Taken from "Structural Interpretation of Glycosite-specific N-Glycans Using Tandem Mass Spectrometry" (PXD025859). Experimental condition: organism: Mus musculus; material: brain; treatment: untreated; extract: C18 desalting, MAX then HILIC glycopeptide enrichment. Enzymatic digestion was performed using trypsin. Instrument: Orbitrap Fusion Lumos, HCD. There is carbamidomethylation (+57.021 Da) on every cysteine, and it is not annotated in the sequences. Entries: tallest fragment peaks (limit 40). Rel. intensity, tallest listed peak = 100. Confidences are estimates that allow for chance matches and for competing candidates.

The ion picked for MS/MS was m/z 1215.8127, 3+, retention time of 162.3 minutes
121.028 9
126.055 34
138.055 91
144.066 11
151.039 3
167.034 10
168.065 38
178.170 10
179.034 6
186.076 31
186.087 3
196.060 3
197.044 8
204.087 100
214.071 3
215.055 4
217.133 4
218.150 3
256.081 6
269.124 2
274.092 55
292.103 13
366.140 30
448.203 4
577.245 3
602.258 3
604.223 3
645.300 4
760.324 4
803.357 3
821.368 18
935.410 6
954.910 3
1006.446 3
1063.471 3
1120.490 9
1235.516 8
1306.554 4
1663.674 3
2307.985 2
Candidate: unknown
Precursor neutral mass: 3644.416 Da